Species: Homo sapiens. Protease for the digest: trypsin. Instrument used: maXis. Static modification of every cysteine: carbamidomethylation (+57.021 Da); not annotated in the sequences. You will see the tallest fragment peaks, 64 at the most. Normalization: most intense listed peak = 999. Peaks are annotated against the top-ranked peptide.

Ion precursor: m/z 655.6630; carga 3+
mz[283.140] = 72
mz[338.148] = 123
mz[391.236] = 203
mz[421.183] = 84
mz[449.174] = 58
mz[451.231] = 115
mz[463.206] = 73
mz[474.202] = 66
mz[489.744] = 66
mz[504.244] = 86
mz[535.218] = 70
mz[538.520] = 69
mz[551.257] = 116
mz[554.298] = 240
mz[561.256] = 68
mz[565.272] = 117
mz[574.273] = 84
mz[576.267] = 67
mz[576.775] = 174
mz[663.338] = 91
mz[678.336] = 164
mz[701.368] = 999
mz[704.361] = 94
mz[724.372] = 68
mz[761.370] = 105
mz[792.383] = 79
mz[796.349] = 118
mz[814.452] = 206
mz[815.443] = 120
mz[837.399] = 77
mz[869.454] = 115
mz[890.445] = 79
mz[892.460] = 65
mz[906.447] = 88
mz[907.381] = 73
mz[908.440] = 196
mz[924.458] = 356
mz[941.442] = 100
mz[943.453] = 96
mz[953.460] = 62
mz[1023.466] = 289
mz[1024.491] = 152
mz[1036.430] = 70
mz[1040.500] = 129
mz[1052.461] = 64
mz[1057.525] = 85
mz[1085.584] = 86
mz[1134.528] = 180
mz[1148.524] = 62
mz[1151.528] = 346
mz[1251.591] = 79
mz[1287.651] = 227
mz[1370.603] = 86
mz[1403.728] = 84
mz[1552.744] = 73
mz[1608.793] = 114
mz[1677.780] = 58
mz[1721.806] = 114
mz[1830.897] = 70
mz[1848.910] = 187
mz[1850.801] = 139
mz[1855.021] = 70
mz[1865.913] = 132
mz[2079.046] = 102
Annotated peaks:
y3+	391.236
y4+	554.298
y5+	701.368
y6+	814.452
y8+	1057.525
y10+	1287.651
y13+	1608.793
y15+	1865.913
b5+	565.272
b5++	283.140
b8+	908.440
b9+	1023.466
b10+	1151.528
b10++	576.267
b14+	1721.806
y8-NH3+	1040.500
y15-NH3+	1848.910
y15-H2O++	924.458
b8-H2O+	890.445
b10-NH3+	1134.528
internal EAH	338.148
internal EAHL	451.231
internal DQIF	504.244
Leading candidate: VQEAHLTEDQIFYFPK
Confidence: near certain, 99%
Chemical formula: C92H133N21O27; Calculated monoisotopic mass: 1963.9680 Da; Matched intensity: 56%; Backbone bonds with an ion: 11 of 15; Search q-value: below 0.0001; Protein match: Complement component C8 gamma chain (C8G, P07360); Position in protein: 169-184; Taxon: Homo sapiens; Observed mass: 1963.967 Da; Stretches of unproven order: Q2-E3, A4-H5, T7-E8, P15-K16